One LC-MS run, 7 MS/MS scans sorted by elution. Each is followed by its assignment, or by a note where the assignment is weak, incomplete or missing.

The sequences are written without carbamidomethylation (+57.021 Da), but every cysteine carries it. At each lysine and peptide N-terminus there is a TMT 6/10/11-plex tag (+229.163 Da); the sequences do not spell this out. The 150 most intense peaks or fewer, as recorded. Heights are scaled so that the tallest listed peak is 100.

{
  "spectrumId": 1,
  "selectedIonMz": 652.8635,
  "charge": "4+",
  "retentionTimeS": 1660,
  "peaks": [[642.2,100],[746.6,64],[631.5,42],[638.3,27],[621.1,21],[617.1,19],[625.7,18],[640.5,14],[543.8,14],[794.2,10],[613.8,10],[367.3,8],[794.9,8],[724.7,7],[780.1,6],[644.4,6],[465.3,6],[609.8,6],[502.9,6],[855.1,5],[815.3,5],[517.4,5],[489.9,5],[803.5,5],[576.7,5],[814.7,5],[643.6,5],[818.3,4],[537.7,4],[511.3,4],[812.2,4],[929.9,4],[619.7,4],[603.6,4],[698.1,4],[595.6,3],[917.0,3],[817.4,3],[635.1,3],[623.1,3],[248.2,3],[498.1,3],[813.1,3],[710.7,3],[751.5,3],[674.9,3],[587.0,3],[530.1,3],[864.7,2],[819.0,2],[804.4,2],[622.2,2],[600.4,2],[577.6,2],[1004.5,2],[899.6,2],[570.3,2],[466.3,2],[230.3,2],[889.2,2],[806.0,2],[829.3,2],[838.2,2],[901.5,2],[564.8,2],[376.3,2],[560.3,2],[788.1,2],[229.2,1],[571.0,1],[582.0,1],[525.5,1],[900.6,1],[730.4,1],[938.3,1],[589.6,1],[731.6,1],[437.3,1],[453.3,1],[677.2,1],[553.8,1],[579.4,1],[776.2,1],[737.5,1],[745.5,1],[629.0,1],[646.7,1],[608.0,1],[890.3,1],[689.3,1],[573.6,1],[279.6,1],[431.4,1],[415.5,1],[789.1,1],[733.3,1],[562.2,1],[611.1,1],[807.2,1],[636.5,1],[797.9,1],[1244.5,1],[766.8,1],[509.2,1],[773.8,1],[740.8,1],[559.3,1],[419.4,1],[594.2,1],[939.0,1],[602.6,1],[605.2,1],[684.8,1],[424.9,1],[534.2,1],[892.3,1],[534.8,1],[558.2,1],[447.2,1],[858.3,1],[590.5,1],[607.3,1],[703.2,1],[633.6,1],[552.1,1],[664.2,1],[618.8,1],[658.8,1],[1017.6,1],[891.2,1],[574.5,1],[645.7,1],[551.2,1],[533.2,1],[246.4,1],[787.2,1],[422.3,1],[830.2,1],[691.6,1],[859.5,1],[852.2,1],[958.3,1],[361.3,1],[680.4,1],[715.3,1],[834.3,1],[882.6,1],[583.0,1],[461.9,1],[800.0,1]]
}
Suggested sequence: IMTRMGTPVLEAVGDGEFVK [possible, 45%]
Interpreted peaks: 751.5 -> y(4), 640.5 -> y(10)++, 746.6 -> y(12)++ +VL, 794.9 -> y(13)++ +P, 631.5 -> y(10)-H2O++

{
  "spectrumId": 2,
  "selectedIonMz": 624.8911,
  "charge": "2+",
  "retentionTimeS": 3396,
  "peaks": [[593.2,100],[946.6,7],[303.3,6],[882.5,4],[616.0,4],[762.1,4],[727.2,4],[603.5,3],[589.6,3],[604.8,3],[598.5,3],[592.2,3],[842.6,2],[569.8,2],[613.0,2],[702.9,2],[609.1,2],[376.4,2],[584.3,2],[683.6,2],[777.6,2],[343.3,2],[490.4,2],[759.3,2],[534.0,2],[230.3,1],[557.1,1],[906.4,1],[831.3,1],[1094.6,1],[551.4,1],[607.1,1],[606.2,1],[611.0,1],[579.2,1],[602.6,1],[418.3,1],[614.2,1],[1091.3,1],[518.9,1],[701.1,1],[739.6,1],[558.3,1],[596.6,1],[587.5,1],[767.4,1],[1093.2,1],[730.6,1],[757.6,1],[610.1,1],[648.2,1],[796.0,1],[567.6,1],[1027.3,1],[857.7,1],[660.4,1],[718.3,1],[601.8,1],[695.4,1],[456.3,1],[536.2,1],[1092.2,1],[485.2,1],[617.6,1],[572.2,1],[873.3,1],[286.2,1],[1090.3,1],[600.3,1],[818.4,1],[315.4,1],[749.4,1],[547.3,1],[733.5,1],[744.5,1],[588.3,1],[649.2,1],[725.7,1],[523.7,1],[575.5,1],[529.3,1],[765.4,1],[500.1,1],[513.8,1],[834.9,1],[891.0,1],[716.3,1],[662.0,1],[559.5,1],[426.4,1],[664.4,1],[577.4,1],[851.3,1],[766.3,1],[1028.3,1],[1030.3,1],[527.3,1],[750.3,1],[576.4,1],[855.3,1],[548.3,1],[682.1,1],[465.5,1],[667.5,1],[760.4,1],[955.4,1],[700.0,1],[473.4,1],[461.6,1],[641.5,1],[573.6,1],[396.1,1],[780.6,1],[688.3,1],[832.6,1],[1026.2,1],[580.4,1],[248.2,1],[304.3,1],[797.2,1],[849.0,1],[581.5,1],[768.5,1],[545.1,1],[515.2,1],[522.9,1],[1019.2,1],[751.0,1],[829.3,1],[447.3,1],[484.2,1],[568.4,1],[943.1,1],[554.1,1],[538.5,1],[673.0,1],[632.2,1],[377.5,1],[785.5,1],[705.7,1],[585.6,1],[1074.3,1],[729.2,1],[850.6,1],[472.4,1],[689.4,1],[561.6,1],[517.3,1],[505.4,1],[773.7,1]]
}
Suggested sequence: LM(+15.99)GIVNK [likely, 65%] or LM(+15.99)VNLGK [unlikely, 25%]
More than one sequence is compatible with the scan.
Interpreted peaks (top candidate): 376.4 -> y(1) +K, 589.6 -> y(3) +VN, 616.0 -> precursor-H2O++, 377.5 -> y(1) 13C

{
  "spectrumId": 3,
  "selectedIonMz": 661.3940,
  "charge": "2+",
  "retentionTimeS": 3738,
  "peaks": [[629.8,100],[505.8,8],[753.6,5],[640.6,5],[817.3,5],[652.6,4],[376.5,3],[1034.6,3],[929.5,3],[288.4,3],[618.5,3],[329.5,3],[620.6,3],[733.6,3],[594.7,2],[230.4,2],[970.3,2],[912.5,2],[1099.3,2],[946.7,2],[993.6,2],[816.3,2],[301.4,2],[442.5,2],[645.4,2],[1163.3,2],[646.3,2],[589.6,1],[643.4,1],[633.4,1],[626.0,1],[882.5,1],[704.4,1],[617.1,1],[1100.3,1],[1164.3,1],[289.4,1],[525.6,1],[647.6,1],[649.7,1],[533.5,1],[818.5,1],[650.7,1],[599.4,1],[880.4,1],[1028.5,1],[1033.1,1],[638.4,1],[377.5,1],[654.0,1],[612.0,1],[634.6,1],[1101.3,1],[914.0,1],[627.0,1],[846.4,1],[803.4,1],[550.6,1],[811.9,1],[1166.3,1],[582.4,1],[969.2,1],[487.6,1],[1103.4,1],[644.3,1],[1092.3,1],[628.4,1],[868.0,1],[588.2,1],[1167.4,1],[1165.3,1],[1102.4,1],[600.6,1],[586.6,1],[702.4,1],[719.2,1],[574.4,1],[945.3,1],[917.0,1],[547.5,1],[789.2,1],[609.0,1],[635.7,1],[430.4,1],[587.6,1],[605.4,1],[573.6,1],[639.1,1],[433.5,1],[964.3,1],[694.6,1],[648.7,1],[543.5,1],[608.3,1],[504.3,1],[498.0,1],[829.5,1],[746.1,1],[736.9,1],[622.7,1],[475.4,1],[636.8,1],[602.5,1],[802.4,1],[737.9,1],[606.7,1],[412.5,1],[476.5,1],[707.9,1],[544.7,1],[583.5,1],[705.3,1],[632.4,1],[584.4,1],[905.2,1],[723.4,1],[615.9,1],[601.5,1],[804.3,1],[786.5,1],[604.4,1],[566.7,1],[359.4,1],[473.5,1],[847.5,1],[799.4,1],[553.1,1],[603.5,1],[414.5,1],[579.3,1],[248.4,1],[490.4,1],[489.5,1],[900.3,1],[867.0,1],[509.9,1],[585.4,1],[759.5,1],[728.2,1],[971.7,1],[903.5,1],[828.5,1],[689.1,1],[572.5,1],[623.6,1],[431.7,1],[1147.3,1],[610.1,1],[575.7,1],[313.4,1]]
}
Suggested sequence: M(+15.99)VIDLEK [probable, 85%]
Elemental formula: C53[13C]8H106N10[15N]2O17S; Calculated monoisotopic mass: 1320.7729 Da
Interpreted peaks: 376.5 -> y(1) +K, 505.8 -> y(2) +E, 618.5 -> y(3) +L, 733.6 -> y(4) +D, 652.6 -> precursor-H2O++, 377.5 -> y(1) 13C

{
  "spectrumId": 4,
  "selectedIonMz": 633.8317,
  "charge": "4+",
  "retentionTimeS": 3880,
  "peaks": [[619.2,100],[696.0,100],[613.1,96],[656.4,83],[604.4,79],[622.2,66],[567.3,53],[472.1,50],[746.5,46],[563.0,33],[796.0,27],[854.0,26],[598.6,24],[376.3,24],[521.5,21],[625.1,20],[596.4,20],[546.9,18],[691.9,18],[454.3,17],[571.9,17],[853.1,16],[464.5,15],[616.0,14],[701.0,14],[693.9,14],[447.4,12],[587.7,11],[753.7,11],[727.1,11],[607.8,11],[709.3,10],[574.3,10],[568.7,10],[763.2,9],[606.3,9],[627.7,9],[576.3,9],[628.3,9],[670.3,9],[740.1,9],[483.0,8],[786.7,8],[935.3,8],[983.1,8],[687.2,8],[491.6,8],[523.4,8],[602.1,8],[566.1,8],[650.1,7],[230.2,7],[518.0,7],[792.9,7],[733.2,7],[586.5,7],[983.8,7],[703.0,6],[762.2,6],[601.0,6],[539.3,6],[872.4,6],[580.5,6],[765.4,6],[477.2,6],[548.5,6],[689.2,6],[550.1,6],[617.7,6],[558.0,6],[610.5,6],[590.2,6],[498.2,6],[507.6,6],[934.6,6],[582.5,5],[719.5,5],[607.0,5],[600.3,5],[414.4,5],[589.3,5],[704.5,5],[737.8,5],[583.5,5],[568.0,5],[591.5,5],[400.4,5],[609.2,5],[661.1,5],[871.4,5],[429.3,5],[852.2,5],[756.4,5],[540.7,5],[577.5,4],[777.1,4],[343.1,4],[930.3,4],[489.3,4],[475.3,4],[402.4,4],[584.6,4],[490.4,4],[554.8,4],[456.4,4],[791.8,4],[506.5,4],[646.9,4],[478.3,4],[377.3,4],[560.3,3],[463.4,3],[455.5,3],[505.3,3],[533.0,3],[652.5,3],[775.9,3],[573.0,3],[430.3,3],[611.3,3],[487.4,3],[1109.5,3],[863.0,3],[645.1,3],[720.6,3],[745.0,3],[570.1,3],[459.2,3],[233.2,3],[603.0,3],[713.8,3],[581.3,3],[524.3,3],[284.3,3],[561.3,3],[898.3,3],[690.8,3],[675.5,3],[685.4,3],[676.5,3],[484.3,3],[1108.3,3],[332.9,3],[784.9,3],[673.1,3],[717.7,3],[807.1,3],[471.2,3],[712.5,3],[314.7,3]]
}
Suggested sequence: SHLPYDVTPEQALSHPEVQR [confident, 99%]
Elemental formula: C109[13C]4H175N30[15N]O35; Calculated monoisotopic mass: 2531.2971 Da
Interpreted peaks: 628.3 -> y(5), 765.4 -> y(6) +H, 696.0 -> y(12)++, 464.5 -> y(12)+++, 746.5 -> y(13)++ +T, 796.0 -> y(14)++ +V, 935.3 -> y(16)++ +YD, 656.4 -> y(17)+++ +P, 693.9 -> y(18)+++ +L, 454.3 -> b(2) +SH, 567.3 -> b(3) +L, 472.1 -> b(6)++ +PYD, 521.5 -> b(7)++ +V, 571.9 -> b(8)++ +T, 455.5 -> b(2) 13C

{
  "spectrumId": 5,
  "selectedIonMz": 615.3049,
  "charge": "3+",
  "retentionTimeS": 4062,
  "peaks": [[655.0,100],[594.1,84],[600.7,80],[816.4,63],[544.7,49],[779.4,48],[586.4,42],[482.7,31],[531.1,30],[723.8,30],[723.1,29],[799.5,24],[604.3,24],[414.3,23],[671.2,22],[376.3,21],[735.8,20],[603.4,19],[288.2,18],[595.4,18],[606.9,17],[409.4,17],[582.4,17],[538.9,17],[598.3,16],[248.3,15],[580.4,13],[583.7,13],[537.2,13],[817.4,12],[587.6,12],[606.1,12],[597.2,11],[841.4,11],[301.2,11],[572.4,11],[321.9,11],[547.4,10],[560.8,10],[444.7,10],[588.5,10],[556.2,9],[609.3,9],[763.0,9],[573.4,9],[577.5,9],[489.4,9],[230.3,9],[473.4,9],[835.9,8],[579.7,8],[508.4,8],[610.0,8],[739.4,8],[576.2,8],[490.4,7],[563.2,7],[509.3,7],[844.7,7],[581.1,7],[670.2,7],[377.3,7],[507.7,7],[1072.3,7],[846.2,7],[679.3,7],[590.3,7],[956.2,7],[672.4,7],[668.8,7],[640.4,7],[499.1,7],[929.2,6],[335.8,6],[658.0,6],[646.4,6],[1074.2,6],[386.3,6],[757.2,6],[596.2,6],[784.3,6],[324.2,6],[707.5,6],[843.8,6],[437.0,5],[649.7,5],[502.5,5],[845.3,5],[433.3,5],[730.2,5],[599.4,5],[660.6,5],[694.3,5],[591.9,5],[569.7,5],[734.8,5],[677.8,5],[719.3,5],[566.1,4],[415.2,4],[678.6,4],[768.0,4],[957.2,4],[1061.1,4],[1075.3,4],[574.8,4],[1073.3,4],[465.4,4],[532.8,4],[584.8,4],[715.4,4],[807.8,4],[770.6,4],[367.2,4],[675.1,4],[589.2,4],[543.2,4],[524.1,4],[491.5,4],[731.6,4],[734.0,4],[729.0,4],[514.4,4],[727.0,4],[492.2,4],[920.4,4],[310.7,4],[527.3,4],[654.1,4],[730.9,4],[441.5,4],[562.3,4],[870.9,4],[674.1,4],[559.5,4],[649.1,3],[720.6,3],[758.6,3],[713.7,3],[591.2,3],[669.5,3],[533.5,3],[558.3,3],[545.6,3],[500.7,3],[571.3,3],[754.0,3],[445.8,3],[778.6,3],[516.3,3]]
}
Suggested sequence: HM(+15.99)GVM(+15.99)AGDIYSVFR [probable, 90%]
Elemental formula: C78[13C]4H127N20[15N]O23S2; Calculated monoisotopic mass: 1842.8960 Da
Interpreted peaks: 671.2 -> y(5), 367.2 -> b(1) +H, 571.3 -> b(3) +M(+15.99)G, 409.4 -> b(5)++ +VM(+15.99), 444.7 -> b(6)++ +A, 473.4 -> b(7)++ +G, 531.1 -> b(8)++ +D, 835.9 -> b(13)++, 672.4 -> y(5) 13C

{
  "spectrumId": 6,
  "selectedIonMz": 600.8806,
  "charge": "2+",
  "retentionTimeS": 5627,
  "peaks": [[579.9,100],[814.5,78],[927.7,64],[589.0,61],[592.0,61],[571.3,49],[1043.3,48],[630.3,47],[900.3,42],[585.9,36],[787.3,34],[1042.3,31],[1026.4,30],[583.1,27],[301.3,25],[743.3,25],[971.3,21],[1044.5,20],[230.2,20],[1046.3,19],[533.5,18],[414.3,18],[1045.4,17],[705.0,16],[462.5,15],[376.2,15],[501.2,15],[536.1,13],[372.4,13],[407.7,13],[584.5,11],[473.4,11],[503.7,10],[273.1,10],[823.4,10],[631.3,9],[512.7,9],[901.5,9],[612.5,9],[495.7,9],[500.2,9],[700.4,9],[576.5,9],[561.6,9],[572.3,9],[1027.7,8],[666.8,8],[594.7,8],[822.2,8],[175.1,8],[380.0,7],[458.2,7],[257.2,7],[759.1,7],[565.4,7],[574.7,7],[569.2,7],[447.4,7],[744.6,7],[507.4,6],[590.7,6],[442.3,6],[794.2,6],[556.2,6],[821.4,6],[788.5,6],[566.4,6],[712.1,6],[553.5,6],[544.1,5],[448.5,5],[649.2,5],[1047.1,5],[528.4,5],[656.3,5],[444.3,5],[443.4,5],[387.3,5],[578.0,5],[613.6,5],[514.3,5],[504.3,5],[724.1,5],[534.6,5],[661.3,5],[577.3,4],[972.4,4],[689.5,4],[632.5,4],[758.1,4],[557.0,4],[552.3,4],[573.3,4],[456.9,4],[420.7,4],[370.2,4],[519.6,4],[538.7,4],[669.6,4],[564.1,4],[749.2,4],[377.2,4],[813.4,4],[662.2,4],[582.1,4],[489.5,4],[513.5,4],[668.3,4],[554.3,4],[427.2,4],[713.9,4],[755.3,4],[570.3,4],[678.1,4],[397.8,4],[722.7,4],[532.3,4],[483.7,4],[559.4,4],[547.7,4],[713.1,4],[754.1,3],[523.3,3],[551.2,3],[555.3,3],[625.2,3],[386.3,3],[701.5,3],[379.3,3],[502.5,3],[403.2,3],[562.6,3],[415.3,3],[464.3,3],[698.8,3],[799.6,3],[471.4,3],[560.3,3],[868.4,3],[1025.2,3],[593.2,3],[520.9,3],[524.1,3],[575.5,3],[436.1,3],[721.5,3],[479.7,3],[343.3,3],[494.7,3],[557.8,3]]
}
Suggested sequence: ALSELALVR [confident, 99%]
Elemental formula: C51[13C]4H98N13[15N]O15; Calculated monoisotopic mass: 1199.7441 Da
Interpreted peaks: 175.1 -> y(1) +R, 387.3 -> y(3) +LV, 571.3 -> y(5) +LA, 700.4 -> y(6) +E, 787.3 -> y(7) +S, 900.3 -> y(8) +L, 301.3 -> b(1) +A, 414.3 -> b(2) +L, 501.2 -> b(3) +S, 630.3 -> b(4) +E, 743.3 -> b(5) +L, 814.5 -> b(6) +A, 927.7 -> b(7) +L, 1026.4 -> b(8) +V, 273.1 -> a(1), 386.3 -> a(2), 473.4 -> a(3), 592.0 -> precursor-H2O++, 415.3 -> b(2) 13C, 572.3 -> y(5) 13C, 631.3 -> b(4) 13C, 701.5 -> y(6) 13C, 901.5 -> y(8) 13C

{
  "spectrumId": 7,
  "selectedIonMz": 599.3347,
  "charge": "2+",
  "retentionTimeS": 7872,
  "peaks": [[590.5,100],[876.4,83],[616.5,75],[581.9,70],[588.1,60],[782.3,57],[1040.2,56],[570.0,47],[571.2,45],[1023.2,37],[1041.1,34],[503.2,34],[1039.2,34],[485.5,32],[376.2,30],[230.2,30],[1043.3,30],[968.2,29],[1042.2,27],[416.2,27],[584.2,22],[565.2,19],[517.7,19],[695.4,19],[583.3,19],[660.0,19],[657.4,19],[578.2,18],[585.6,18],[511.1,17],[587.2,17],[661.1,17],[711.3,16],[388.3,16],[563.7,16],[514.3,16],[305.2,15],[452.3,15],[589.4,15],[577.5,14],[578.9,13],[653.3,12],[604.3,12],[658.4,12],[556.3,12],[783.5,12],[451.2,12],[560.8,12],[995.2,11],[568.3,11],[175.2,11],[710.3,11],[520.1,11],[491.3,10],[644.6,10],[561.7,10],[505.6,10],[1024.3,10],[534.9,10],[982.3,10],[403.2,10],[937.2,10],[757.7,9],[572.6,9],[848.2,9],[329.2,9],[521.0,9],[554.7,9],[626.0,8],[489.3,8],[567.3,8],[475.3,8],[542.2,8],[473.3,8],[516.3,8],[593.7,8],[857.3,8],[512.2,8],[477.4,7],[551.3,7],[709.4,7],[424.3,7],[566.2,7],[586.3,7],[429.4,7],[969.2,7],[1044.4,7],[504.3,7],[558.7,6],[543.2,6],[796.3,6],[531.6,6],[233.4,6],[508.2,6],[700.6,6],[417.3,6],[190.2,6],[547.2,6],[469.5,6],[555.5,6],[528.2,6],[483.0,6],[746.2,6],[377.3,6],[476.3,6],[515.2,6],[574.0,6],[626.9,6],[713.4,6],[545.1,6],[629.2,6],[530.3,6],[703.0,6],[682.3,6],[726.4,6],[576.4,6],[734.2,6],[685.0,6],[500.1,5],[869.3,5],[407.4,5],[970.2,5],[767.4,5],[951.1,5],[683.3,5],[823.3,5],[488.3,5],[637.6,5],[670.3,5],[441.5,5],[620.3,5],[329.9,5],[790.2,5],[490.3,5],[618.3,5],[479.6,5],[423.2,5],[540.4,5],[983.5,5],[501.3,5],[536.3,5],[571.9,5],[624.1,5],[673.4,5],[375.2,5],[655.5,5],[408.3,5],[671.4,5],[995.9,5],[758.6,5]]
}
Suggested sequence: WSLPYFR [confident, 98%]
Elemental formula: C57[13C]4H85N12[15N]O12; Calculated monoisotopic mass: 1196.6545 Da
Interpreted peaks: 175.2 -> y(1) +R, 695.4 -> y(5), 782.3 -> y(6) +S, 416.2 -> b(1) +W, 503.2 -> b(2) +S, 616.5 -> b(3) +L, 713.4 -> b(4) +P, 876.4 -> b(5) +Y, 1023.2 -> b(6) +F, 388.3 -> a(1), 475.3 -> a(2), 588.1 -> a(3), 590.5 -> precursor-H2O++, 417.3 -> b(1) 13C, 504.3 -> b(2) 13C, 1024.3 -> b(6) 13C

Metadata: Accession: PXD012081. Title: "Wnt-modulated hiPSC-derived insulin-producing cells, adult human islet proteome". Sample source (organism): Homo sapiens. Recorded for this sample: run type: fraction series; material: hiPSC-derived pancreatic endocrine cells and adult pancreatic islets (mixed in TMT pool); extract: basic pH reversed-phase peptide fraction. Peptides were generated by digestion with trypsin. The fragmentation method was CID, and the measurements were made on Orbitrap Fusion. Low-resolution MS/MS; allow 0.5 m/z on fragment masses.